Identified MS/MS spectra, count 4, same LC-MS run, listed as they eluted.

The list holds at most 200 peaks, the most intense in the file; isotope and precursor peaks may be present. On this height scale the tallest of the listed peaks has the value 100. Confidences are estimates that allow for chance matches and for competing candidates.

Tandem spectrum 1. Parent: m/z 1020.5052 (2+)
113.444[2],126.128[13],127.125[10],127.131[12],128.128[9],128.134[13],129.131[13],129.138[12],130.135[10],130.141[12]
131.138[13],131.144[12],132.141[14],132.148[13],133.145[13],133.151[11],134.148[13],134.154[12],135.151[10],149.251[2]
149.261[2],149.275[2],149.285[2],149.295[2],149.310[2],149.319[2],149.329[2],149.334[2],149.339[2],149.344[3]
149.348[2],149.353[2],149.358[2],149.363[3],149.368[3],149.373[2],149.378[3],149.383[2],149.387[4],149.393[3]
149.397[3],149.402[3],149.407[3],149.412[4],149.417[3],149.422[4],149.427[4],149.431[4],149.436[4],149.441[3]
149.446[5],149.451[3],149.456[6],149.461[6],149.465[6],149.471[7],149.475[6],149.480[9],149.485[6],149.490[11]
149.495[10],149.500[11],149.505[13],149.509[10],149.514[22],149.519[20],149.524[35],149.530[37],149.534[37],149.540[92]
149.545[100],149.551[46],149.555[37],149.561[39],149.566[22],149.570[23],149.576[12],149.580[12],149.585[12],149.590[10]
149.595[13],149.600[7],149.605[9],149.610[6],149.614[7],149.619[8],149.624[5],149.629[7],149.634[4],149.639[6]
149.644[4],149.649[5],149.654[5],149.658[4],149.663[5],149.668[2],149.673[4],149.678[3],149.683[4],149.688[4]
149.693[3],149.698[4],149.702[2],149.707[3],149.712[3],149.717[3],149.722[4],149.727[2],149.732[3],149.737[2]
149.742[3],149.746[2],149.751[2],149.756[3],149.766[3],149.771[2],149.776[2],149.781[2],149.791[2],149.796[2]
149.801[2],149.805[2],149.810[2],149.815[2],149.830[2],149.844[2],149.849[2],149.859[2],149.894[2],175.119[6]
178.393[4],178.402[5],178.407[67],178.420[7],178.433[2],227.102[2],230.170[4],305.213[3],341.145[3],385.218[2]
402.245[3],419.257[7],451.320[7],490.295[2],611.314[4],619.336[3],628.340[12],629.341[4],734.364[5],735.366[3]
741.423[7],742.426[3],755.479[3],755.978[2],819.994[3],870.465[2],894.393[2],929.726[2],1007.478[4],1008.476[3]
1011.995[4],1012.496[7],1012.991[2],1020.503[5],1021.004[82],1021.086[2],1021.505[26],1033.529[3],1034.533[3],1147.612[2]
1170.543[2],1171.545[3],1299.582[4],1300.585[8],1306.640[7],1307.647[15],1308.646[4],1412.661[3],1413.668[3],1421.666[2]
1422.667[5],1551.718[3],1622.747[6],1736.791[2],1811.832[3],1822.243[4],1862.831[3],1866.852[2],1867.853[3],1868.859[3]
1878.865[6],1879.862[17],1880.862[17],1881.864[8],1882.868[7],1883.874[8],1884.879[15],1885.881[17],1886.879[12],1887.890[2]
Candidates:
  [+304.2071]-NAEDC[+57.0215]LYELPENIR - 90%
Fragment matches: 132.141: reporter ion, 133.145: reporter ion, 131.138: reporter ion, 134.148: reporter ion, 128.134: reporter ion, 126.128: reporter ion, 129.131: reporter ion, 132.148: reporter ion, 131.144: reporter ion, 127.131: reporter ion, 134.154: reporter ion, 129.138: reporter ion, 130.141: reporter ion, 628.340: y5, 133.151: reporter ion, 127.125: reporter ion, 130.135: reporter ion, 135.151: reporter ion, 128.128: reporter ion, 741.423: y6, 419.257: b1, 1012.496: p-NH3++ isotope, 1306.640: y10, 175.119: y1, 1020.503: p++, 734.364: b4, 611.314: y5-NH3, 1011.995: p-NH3++, 629.341: y5 isotope, 1299.582: b8, 1007.478: b6, 1413.668: b9 isotope, 402.245: y3, 619.336: b3, 742.426: y6 isotope, 305.213: cleaved tag, 735.366: b4 isotope, 1008.476: b6 isotope, 1412.661: b9, 1034.533: y8 isotope, 1033.529: y8, 385.218: y3-NH3, 870.465: y7, 490.295: b2, 894.393: b5, 1421.666: y11, 1170.543: b7, 1012.991: p-NH3++ 2nd isotope

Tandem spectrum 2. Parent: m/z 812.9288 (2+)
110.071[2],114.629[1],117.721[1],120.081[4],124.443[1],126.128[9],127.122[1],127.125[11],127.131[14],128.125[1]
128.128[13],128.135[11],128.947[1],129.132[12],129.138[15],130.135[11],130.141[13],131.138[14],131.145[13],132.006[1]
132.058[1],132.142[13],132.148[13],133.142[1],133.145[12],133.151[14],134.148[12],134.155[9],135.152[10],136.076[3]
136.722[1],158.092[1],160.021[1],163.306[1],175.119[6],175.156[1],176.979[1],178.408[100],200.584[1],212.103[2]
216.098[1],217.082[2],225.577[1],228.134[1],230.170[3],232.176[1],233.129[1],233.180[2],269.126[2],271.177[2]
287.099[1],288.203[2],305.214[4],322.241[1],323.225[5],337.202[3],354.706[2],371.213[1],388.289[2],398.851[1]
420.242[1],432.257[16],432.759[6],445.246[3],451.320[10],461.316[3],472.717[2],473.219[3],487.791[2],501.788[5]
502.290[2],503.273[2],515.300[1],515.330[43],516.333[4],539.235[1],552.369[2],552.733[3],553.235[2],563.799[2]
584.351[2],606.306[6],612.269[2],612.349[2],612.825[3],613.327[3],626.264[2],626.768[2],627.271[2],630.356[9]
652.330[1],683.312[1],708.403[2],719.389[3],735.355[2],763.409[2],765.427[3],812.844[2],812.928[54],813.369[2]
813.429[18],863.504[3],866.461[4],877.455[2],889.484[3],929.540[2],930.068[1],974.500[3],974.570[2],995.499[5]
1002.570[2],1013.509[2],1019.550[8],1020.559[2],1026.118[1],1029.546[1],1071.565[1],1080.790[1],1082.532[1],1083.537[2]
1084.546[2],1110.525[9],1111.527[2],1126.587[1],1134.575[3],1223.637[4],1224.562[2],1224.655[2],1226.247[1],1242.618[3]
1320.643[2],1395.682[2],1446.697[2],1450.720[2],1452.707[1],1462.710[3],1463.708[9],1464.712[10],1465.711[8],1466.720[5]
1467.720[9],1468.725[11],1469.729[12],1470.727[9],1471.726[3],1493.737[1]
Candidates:
  [+304.2071]-GEDLFEDGGIIR - 99%
Fragment matches: 812.928: p++, 515.330: y5, 813.429: p++ isotope, 129.138: reporter ion, 127.131: reporter ion, 133.151: reporter ion, 131.138: reporter ion, 132.142: reporter ion, 132.148: reporter ion, 130.141: reporter ion, 131.145: reporter ion, 128.128: reporter ion, 129.132: reporter ion, 134.148: reporter ion, 133.145: reporter ion, 128.135: reporter ion, 127.125: reporter ion, 130.135: reporter ion, 135.152: reporter ion, 1110.525: b7, 134.155: reporter ion, 630.356: y6, 126.128: reporter ion, 1019.550: y9, 175.119: y1, 606.306: b3, 995.499: b6, 866.461: b5, 305.214: cleaved tag, 516.333: y5 isotope, 120.081: immonium F, 719.389: b4, 1134.575: y10, 271.177: y2-NH3, 1224.562: b9, 1020.559: y9 isotope, 1111.527: b7 isotope, 612.349: y6-H2O, 1084.546: a7 2nd isotope, 1083.537: a7 isotope, 288.203: y2, 1082.532: a7, 228.134: int. GGI, 158.092: y1-NH3, 133.142: reporter ion, 127.122: reporter ion, 128.125: reporter ion

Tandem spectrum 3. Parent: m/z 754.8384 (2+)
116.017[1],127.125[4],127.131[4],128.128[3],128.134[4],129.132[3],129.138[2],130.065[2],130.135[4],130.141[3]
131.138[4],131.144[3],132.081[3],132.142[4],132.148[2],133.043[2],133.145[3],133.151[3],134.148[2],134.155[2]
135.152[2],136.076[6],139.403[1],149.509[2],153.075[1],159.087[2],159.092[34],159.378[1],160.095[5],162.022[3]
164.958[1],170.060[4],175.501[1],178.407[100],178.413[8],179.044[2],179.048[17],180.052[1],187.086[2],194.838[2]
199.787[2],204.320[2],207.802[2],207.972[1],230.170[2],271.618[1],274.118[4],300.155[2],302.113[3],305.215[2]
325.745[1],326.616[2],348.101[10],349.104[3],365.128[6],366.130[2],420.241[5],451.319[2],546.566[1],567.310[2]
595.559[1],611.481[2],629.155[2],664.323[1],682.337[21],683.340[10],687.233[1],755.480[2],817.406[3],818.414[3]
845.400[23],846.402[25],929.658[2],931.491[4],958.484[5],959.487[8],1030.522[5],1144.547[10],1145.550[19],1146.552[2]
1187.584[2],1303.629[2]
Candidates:
  [+304.2071]-DFDYIADWC[+57.0215] - 99%
Fragment matches: 159.092: immonium W, 846.402: b4 isotope, 845.400: b4, 682.337: b3, 179.048: y1, 683.340: b3 isotope, 1144.547: b7, 365.128: y2, 136.076: immonium Y, 958.484: b5, 160.095: immonium W isotope, 420.241: b1, 127.131: reporter ion, 128.134: reporter ion, 130.135: reporter ion, 127.125: reporter ion, 132.142: reporter ion, 131.138: reporter ion, 818.414: a4 isotope, 129.132: reporter ion, 133.145: reporter ion, 817.406: a4, 130.141: reporter ion, 128.128: reporter ion, 131.144: reporter ion, 133.151: reporter ion, 135.152: reporter ion, 366.130: y2 isotope, 134.155: reporter ion, 567.310: b2, 129.138: reporter ion, 134.148: reporter ion, 132.148: reporter ion, 133.043: immonium C(cam), 300.155: int. IAD, 305.215: cleaved tag, 664.323: b3-H2O, 180.052: y1 isotope

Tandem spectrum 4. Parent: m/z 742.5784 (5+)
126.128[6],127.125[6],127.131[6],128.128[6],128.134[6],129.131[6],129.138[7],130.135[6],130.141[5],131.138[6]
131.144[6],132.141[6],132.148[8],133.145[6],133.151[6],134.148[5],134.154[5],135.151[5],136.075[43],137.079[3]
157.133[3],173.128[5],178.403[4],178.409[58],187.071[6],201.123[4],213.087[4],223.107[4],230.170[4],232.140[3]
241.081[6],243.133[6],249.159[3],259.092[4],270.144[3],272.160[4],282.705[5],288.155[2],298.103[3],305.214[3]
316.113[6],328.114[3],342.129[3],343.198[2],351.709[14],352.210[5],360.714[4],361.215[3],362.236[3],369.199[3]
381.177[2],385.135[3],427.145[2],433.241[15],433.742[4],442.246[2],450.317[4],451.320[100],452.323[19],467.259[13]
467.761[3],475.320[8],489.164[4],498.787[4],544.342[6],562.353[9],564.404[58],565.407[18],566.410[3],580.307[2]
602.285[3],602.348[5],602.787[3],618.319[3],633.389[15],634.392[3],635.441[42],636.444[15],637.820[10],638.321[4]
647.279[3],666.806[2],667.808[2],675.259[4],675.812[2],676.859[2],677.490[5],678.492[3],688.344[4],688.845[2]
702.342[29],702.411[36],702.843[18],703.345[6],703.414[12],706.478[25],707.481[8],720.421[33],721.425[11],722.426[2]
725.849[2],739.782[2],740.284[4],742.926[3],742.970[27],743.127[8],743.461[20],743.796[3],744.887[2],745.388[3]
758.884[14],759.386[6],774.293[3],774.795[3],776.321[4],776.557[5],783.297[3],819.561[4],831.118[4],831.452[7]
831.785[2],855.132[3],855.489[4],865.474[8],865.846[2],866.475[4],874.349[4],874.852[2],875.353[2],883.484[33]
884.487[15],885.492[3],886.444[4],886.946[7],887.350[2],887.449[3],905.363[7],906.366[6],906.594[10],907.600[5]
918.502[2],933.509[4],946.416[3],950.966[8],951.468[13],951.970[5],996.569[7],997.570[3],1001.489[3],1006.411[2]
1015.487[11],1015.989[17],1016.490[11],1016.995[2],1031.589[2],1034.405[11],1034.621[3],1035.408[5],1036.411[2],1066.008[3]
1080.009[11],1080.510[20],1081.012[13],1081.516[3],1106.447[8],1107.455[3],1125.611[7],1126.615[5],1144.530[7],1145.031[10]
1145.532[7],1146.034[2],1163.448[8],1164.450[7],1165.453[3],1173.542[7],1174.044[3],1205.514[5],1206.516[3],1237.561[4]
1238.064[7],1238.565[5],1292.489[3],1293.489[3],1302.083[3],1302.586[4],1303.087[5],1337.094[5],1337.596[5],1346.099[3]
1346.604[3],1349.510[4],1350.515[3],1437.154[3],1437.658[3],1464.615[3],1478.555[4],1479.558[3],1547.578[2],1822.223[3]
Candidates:
  [+304.2071]-GLSASYLEPDRYDEEEEGEESISLAAIK[+304.2071] - 99%
Fragment matches: 451.320: y1, 564.404: y2, 136.075: immonium Y, 635.441: y3, 702.411: b5-H2O, 720.421: b5, 883.484: b6, 706.478: y4, 1080.510: b16++ isotope, 452.323: y1 isotope, 565.407: y2 isotope, 1015.989: b15++ isotope, 633.389: b4, 636.444: y3 isotope, 884.487: b6 isotope, 951.468: b14++ isotope, 1081.012: b16++ 2nd isotope, 703.414: b5-H2O isotope, 1015.487: b15++, 721.425: b5 isotope, 1080.009: b16++, 1016.490: b15++ 2nd isotope, 1145.031: b17++ isotope, 906.594: y6, 562.353: b3, 865.474: b6-H2O, 950.966: b14++, 475.320: b2, 132.148: reporter ion, 707.481: y4 isotope, 1145.532: b17++ 2nd isotope, 1144.530: b17++, 886.946: b13++ isotope, 996.569: b7, 129.138: reporter ion, 1125.611: b8, 1238.064: b19++ isotope, 129.131: reporter ion, 187.071: int. EG, 128.128: reporter ion, 243.133: int. LE, 131.144: reporter ion, 130.135: reporter ion, 133.145: reporter ion, 131.138: reporter ion, 128.134: reporter ion, 133.151: reporter ion, 127.131: reporter ion, 127.125: reporter ion, 132.141: reporter ion, 316.113: int. EEG, 241.081: int. EE-H2O, 126.128: reporter ion, 544.342: b3-H2O, 907.600: y6 isotope, 1303.087: b20++ 2nd isotope, 130.141: reporter ion, 1126.615: b8 isotope, 135.151: reporter ion, 951.970: b14++ 2nd isotope, 134.148: reporter ion, 1337.094: b21-NH3++, 134.154: reporter ion, 173.128: int. LS-CO, 1238.565: b19++ 2nd isotope, 282.705: y2++, 1337.596: b21-NH3++ isotope, 819.561: y5, 776.321: int. PDRYDE, 1302.586: b20++ isotope, 866.475: b6-H2O isotope, 201.123: int. LS, 259.092: int. EE, 886.444: b13++, 272.160: int. LSA, 213.087: int. PD, 855.489: a6, 1237.561: b19++, 634.392: b4 isotope, 270.144: int. SIS-H2O, 137.079: immonium Y isotope, 1437.154: b23-NH3++, 885.492: b6 2nd isotope, 298.103: int. EEG-H2O, 997.570: b7 isotope, 305.214: cleaved tag, 1302.083: b20++, 1081.516: b16++ 3rd isotope, 887.449: b13++ 2nd isotope, 342.129: int. EPD, 566.410: y2 2nd isotope, 647.279: int. PDRYD, 362.236: b1, 1437.658: b23-NH3++ isotope, 288.155: int. SIS, 1146.034: b17++ 3rd isotope, 1016.995: b15++ 3rd isotope, 343.198: int. SLAA, 722.426: b5 2nd isotope

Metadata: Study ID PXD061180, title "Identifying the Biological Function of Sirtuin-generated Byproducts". Sample origin: Homo sapiens. Recorded for this sample: strain: HCT116; material: cell lysate; extract: soluble fraction after 48-58 °C heat gradient; multiplexed treatments: water control, O-acetyl-ADP-ribose, ADP-ribose, nicotinamide, NAD, AMP (1 mM each). Proteolysis was carried out with trypsin. Acquisition: HCD on Orbitrap Fusion Lumos.